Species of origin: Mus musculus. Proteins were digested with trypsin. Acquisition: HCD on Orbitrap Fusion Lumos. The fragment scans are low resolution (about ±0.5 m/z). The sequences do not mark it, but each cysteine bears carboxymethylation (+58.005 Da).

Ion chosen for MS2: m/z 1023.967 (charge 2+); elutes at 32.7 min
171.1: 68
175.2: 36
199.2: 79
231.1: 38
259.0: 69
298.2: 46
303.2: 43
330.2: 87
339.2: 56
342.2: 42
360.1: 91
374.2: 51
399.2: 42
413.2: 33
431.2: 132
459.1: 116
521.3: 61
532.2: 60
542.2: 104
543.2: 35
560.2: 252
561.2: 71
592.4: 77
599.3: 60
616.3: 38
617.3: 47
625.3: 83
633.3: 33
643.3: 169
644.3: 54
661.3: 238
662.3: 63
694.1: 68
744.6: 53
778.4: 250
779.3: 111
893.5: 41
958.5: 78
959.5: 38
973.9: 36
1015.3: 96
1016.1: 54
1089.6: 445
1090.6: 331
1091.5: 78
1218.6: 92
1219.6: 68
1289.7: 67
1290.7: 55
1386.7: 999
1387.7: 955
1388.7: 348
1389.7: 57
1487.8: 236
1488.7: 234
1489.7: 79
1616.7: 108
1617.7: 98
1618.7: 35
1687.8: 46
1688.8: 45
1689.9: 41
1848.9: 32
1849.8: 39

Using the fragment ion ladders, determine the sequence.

Precursor record: m/z 1023.967 | charge 2+ | neutral mass 2045.919 Da.

In the y series, reading runs from the C-terminus and begins at water plus a proton (19.018):
y1 175.2: +156.2 = R
y2 303.2: +128.0 = K/Q
y3 374.2: +71.0 = A
y4 521.3: +147.1 = F
y5 592.4: +71.1 = A
y6 778.4: +186.0 = W
y7 893.5: +115.1 = D
y9 1089.6: +196.1 = a gap consistent with P + V
y10 1218.6: +129.0 = E
y11 1289.7: +71.1 = A
y12 1386.7: +97.0 = P
y13 1487.8: +101.1 = T
y14 1616.7: +128.9 = E
y15 1687.8: +71.1 = A
y16 1848.9: +161.1 = C(+58.01)
Last y -> MH+ (whole peptide): 198.0 = a gap consistent with P + T, or V + V

Stepping through the b ions from the N-terminus, beginning from a proton (1.007):
b2 199.2: +198.2 = a gap consistent with P + T, or V + V
b3 360.1: +160.9 = C(+58.01)
b4 431.2: +71.1 = A
b5 560.2: +129.0 = E
b6 661.3: +101.1 = T
b? 958.5: +297.2 = unidentified residues

Partial sequence: <198.2>CAETPAE<196.1>DWAFA(K/Q)R.

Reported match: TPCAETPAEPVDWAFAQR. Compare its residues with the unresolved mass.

- TP: calculated 198.100, observed 198.2
- PV: calculated 196.121, observed 196.1
Peptide mass: 2045.915 Da (calculated).

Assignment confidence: 99%
Fragment assignments: {"y1": 175.2, "y2": 303.2, "y3": 374.2, "y4": 521.3, "y5": 592.4, "y6": 778.4, "y7": 893.5, "y9": 1089.6, "y10": 1218.6, "y11": 1289.7, "y12": 1386.7, "y13": 1487.8, "y13^2": 744.6, "y14": 1616.7, "y15": 1687.8, "y16": 1848.9, "b2": 199.2, "b3": 360.1, "b4": 431.2, "b5": 560.2, "b6": 661.3, "b9": 958.5, "b3-H2O": 342.2, "b4-H2O": 413.2, "b5-H2O": 542.2, "b6-H2O": 643.3, "a2": 171.1, "a5": 532.2, "a6": 633.3, "precursor-H2O^2": 1015.3, "b5 iso1": 561.2, "b6 iso1": 662.3, "y6 iso1": 779.3, "b9 iso1": 959.5, "y9 iso1": 1090.6, "y10 iso1": 1219.6, "y11 iso1": 1290.7, "y12 iso1": 1387.7, "y13 iso1": 1488.7, "y14 iso1": 1617.7, "y15 iso1": 1688.8, "y16 iso1": 1849.8}